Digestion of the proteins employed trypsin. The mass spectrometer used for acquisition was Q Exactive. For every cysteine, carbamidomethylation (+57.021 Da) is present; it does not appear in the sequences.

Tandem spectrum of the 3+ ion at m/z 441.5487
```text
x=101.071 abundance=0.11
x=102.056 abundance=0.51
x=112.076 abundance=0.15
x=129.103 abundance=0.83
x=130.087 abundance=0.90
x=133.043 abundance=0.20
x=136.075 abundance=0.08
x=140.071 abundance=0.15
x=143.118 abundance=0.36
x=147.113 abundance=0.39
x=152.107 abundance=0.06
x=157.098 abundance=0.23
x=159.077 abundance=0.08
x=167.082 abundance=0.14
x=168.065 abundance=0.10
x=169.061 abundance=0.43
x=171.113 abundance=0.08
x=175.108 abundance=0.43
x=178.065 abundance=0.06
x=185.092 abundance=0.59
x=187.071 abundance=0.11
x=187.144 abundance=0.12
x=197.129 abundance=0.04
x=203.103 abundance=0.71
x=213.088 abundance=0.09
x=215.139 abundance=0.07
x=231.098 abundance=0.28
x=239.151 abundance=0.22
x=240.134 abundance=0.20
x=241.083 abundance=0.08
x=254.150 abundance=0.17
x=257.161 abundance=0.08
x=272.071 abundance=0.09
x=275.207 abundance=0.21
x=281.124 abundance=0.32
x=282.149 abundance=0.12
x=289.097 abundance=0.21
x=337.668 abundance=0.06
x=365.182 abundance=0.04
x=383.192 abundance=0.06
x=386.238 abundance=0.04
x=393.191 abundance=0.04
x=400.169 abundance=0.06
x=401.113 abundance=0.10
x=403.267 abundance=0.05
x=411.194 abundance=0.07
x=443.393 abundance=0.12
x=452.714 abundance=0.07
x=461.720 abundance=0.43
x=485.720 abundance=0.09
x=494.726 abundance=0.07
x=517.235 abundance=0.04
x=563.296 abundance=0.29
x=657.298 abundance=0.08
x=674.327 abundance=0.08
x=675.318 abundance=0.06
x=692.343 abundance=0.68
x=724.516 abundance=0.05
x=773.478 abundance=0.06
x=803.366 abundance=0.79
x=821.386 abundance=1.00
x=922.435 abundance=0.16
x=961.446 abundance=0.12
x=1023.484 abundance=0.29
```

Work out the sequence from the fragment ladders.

The precursor at m/z 441.5487, charge 3+, has a neutral mass of 1321.624 Da.

y series from the C-terminal end, starting value H2O + H+ (19.018):
y1 147.113: +128.095 = K
y2 275.207: +128.094 = K
y3 403.267: +128.060 = Q
y4 563.296: +160.029 = C(+57.02)
y5 692.343: +129.047 = E
y6 821.386: +129.043 = E
y7 922.435: +101.049 = T
y8 1023.484: +101.049 = T
From the final y ion to the full peptide (MH+): 299.15 = a gap, perhaps L/I + W

These singly charged ions give only part of the sequence: [gap 299.15]TTEECQKK.

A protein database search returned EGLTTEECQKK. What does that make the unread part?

- EGL: calculated 299.148, observed 299.15
Whole peptide: calculated 1321.618 Da, measured 1321.624.

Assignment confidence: 0.99
Peak assignments: 101.07 imm Q; 102.06 a1; 129.10 y1-H2O; 130.09 y1-NH3; 133.04 imm C(cam); 143.12 internal-GL-CO; 147.11 y1; 159.08 a2; 169.06 b2-H2O; 171.11 internal-GL; 175.11 internal-TT-CO; 185.09 internal-TT-H2O; 187.07 b2; 187.14 internal-LT-CO; 197.13 internal-LT-H2O; 203.10 internal-TT; 213.09 internal-TE-H2O; 215.14 internal-LT; 231.10 internal-TE; 257.16 internal-QK; 275.21 y2; 282.15 y4²⁺; 289.10 internal-CQ; 337.67 y5-H2O²⁺; 383.19 b4-H2O; 386.24 y3-NH3; 403.27 y3; 411.19 y6²⁺; 452.71 y7-H2O²⁺; 461.72 y7²⁺; 563.30 y4; 674.33 y5-H2O; 675.32 y5-NH3; 692.34 y5; 803.37 y6-H2O; 821.39 y6; 922.44 y7; 1023.48 y8